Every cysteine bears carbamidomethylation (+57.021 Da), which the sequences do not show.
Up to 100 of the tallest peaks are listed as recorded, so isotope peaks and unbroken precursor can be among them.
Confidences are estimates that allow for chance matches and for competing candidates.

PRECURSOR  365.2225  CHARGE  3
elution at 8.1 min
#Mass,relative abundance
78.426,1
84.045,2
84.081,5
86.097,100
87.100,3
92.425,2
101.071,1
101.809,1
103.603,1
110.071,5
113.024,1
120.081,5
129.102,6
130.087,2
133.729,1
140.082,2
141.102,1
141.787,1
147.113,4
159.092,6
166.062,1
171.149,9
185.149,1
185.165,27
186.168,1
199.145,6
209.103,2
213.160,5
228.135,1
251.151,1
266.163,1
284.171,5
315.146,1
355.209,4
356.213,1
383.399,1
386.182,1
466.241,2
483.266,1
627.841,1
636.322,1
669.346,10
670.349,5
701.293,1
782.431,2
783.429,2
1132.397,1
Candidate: IVVIWQAHK
Assignment confidence: very high
Mods: none | Calculated mass: 1092.6444 Da | Mass error: +1.2 ppm | Explained intensity: 91% | Backbone bonds with an ion: 7 of 8 | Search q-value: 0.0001
Peaks accounted for: immonium L/I 86.10; a2 185.17; y5 669.35; internal VV-CO 171.15; immonium W 159.09; internal VV 199.15; y1-H2O 129.10; immonium K-NH3 84.08; b2 213.16; immonium H 110.07; y2 284.17; y5 isotope 670.35; y3 355.21; y1 147.11; immonium L/I isotope 87.10; immonium Q-NH3 84.05; y1-NH3 130.09; y6 782.43; y6 isotope 783.43; internal AH 209.10; y4-NH3 466.24; y2-H2O 266.16; y4 483.27; y3 isotope 356.21; a2 isotope 186.17; internal WQA 386.18; internal WQ 315.15; immonium Q 101.07

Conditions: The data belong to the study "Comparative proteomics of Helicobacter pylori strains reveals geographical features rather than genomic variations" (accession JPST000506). Sample conditions: organism: Helicobacter pylori. Proteolysis was carried out with trypsin.